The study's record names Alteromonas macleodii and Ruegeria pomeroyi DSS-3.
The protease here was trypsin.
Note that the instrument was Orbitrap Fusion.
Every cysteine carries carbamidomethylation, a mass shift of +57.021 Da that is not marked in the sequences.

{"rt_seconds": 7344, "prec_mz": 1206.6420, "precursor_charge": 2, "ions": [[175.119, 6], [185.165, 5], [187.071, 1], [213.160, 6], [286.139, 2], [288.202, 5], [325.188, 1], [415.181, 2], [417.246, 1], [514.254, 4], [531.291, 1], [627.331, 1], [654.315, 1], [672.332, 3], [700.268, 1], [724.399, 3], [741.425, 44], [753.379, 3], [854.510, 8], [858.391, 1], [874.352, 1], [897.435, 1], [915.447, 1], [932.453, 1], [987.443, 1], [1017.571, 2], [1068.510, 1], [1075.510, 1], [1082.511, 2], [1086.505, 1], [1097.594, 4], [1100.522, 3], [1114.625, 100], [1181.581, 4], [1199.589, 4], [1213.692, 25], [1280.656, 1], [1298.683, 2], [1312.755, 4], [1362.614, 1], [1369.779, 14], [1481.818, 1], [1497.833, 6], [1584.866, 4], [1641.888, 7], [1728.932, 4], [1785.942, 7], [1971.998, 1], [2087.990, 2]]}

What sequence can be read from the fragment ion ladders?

Precursor record: m/z 1206.6420 | charge 2+ | neutral mass 2411.269 Da.

y ladder, read from the C-terminal end, beginning with water plus a proton (19.018):
y1 175.119: +156.101 = R
y2 288.202: +113.083 = L/I
y3 417.246: +129.044 = E
y4 531.291: +114.045 = N
y6 741.425: +210.134 = possibly L/I + P
y7 854.510: +113.085 = L/I
y8 1017.571: +163.061 = Y
y9 1114.625: +97.054 = P
y10 1213.692: +99.067 = V
y11 1312.755: +99.063 = V
y12 1369.779: +57.024 = G
y13 1497.833: +128.054 = Q
y14 1584.866: +87.033 = S
y15 1641.888: +57.022 = G
y16 1728.932: +87.044 = S
y17 1785.942: +57.010 = G
y19 1971.998: +186.056 = possibly A + D, or E + G
Subtract the last y ion from the whole peptide (MH+): 440.28 = an unresolved gap

Stepping through the b ions from the N-terminus, beginning from a proton (1.007):
b2 213.160: +212.153 = possibly L/I + V
b(n) 627.331: +414.171 = an unresolved gap
b(n) 915.447: +288.116 = possibly C(+57.02) + K
b(n) 1100.522: +185.075 = possibly A + N, or G + Q
b(n) 1199.589: +99.067 = V

Across the two ladders, b 213.160 to the complement of y 1971.998: 228.13 = possibly D + L/I, or E + V

Together the steps give <212.153><228.13><186.056>GSGSQGVVPYL<210.134>NELR, with each open stretch written as its mass. Mass does not tell L from I, so L stands for either.

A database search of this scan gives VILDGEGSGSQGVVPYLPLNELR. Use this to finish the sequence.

212.153: VI, 212.152 by calculation
228.13: LD, 228.111 by calculation
186.056: GE, 186.064 by calculation
210.134: PL, 210.137 by calculation
Total: 2411.270 Da calculated, 2411.269 Da from the precursor.

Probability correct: 99%
Fragment matches:
175.119  y1
185.165  a2
187.071  internal GE
213.160  b2
286.139  internal LDG
288.202  y2
325.188  internal PLN
415.181  internal LDGE
417.246  y3
514.254  y4-NH3
531.291  y4
627.331  b6
724.399  y6-NH3
741.425  y6
753.379  b8-H2O
854.510  y7
897.435  b10-H2O
915.447  b10
1017.571  y8
1082.511  b12-H2O
1097.594  y9-NH3
1100.522  b12
1114.625  y9
1181.581  b13-H2O
1199.589  b13
1213.692  y10
1280.656  b14-H2O
1312.755  y11
1369.779  y12
1497.833  y13
1584.866  y14
1641.888  y15
1728.932  y16
1785.942  y17
1971.998  y19